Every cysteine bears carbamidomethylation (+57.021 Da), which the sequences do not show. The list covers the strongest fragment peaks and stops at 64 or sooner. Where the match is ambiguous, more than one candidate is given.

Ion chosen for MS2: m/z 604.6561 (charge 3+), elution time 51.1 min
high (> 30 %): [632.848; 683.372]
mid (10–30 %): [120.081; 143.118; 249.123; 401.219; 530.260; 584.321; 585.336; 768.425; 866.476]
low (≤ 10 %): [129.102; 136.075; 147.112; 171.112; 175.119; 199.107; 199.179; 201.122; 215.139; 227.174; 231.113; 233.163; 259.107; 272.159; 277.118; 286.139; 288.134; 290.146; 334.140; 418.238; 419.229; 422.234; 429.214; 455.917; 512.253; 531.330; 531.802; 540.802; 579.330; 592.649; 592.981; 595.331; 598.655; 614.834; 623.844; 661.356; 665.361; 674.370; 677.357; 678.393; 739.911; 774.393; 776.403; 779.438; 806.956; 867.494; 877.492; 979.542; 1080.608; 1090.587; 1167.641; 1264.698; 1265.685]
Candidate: EFGITPSTLSTFLKDR 99%
PTMs: none
Chemical formula: C82H130N20O26
Calculated monoisotopic mass: 1810.9465 Da
Mass error: -0.0 ppm
Order taken from the database: E1-F2
Annotation:
m/z 175.119: y1 +R
m/z 290.146: y2 +D
m/z 418.238: y3 +K
m/z 531.330: y4 +L
m/z 678.393: y5 +F
m/z 779.438: y6 +T
m/z 866.476: y7 +S
m/z 979.542: y8 +L
m/z 1080.608: y9 +T
m/z 540.802: y9²⁺
m/z 1167.641: y10 +S
m/z 584.321: y10²⁺
m/z 1264.698: y11 +P
m/z 632.848: y11²⁺
m/z 683.372: y12²⁺ +T
m/z 739.911: y13²⁺ +I
m/z 768.425: y14²⁺ +G
m/z 277.118: b2 +EF
m/z 334.140: b3 +G
m/z 401.219: y3-NH3
m/z 661.356: y5-NH3
m/z 531.802: y9-H2O²⁺
m/z 623.844: y11-H2O²⁺
m/z 674.370: y12-H2O²⁺
m/z 259.107: b2-H2O
m/z 429.214: b4-H2O
m/z 530.260: b5-H2O
m/z 249.123: a2
m/z 598.655: prec-H2O³⁺
m/z 143.118: internal-GI-CO
m/z 171.112: internal-GI
m/z 199.107: internal-TP
m/z 201.122: internal-LS
m/z 215.139: internal-IT
m/z 272.159: internal-GIT
m/z 286.139: internal-TPS
m/z 419.229: internal-FGIT
m/z 120.081: Imm-F

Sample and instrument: Sample conditions: run type: standard. Fragmented by HCD. The sample consists of synthetic peptides.